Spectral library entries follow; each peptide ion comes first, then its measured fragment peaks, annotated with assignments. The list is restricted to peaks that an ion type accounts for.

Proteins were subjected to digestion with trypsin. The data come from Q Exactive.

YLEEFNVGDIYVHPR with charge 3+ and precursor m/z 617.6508
* 120.0836 -> 26.9 <imm(F)>
* 136.0803 -> 100.0 <a1+>
* 249.1686 -> 75.9 <a2+>
* 255.1566 -> 19.0 <y2-NH3+>
* 272.1789 -> 73.4 <y2+>
* 361.1924 -> 15.9 <internal-FNV>
* 406.2043 -> 43.6 <b3+>
* 409.2362 -> 89.8 <y3+>
* 508.3027 -> 46.5 <y4+>
* 519.7596 -> 19.0 <y9-NH3++>
* 535.2455 -> 25.5 <b4+>
* 576.3083 -> 21.5 <y10-H2O++>
* 671.3569 -> 29.5 <y5+>
* 899.4717 -> 22.7 <y7+>
* 956.5032 -> 59.2 <y8+>
Assignment confidence: very high, 99%

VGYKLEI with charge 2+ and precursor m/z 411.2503
* 84.0482 -> 3.1 <imm(E-H2O)>
* 84.0845 -> 4.6 <imm(K-NH3)>
* 86.0999 -> 8.5 <imm(L/I)>
* 102.0582 -> 1.5 <imm(E)>
* 129.1063 -> 100.0 <a2+>
* 132.1073 -> 5.7 <y1+>
* 136.0800 -> 21.0 <imm(Y)>
* 157.1023 -> 3.7 <b2+>
* 243.1387 -> 29.4 <y2-H2O+>
* 261.1517 -> 6.6 <y2+>
* 292.1725 -> 17.6 <a3+>
* 302.1547 -> 1.5 <b3-H2O+>
* 320.1686 -> 1.6 <b3+>
* 349.1960 -> 11.7 <internal-GYK>
* 356.2263 -> 1.3 <y3-H2O+>
* 371.2403 -> 1.7 <internal-KLE>
* 374.2421 -> 1.5 <y3+>
* 405.2576 -> 5.0 <internal-YKL>
* 462.2794 -> 39.4 <internal-GYKL>
* 484.3179 -> 1.8 <y4-H2O+>
* 502.3300 -> 11.2 <y4+>
* 543.3474 -> 2.0 <b5-H2O+>
* 561.3497 -> 3.3 <b5+>
* 665.3947 -> 1.2 <y5+>
* 690.3945 -> 2.0 <b6+>
* 704.4100 -> 3.5 <y6-H2O+>
* 722.4169 -> 9.4 <y6+>
Assignment confidence: very high, 99%

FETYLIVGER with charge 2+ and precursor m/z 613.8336
* 120.0851 -> 55.6 <a1+>
* 136.0765 -> 50.1 <imm(Y)>
* 175.1236 -> 45.4 <y1+>
* 249.1290 -> 100.0 <a2+>
* 277.1227 -> 95.7 <b2+>
* 287.1410 -> 19.8 <y2-NH3+>
* 344.1613 -> 20.7 <y3-NH3+>
* 361.1892 -> 40.1 <y3+>
* 390.2455 -> 14.3 <internal-YLI>
* 460.2586 -> 54.0 <y4+>
* 491.3015 -> 13.1 <internal-TYLI>
* 573.3442 -> 93.8 <y5+>
* 686.4240 -> 79.2 <y6+>
* 849.4965 -> 74.4 <y7+>
* 950.5420 -> 80.4 <y8+>
* 1079.5952 -> 13.9 <y9+>
Assignment confidence: very high, 99%